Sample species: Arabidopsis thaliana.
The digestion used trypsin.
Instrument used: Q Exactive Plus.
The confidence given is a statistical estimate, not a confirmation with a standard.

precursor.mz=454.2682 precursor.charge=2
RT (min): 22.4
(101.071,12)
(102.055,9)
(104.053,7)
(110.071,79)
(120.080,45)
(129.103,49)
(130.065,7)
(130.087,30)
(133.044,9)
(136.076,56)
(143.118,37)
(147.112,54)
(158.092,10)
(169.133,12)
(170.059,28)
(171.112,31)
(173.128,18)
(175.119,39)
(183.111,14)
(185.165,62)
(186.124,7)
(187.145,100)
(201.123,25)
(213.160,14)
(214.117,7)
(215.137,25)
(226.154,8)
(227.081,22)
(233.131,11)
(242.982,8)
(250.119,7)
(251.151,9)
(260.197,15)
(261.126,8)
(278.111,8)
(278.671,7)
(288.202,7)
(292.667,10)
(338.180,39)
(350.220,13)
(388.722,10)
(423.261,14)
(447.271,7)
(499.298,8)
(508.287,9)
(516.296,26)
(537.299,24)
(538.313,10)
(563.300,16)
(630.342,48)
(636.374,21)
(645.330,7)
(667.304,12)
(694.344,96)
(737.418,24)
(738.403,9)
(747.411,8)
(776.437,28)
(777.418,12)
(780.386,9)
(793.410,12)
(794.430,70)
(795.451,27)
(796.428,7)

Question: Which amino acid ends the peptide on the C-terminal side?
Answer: Lysine, K.

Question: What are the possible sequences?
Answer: LGTVNYLK
Match probability: 99%

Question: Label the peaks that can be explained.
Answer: 794.430 = y7+, 136.076 = immonium Y, 147.112 = y1+, 129.103 = y1-H2O+, 143.118 = a2+, 171.112 = b2+, 130.087 = y1-NH3+, 776.437 = y7-H2O+, 737.418 = y6+, 537.299 = y4+, 636.374 = y5+, 260.197 = y2+, 423.261 = y3+, 777.418 = y7-NH3+, 388.722 = y7-H2O++

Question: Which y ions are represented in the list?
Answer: y1, y2, y3, y4, y5, y6 and y7.

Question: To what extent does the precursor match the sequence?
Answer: m/z (calc) = 454.2660; error = +4.8 ppm.

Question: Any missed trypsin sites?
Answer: It has none.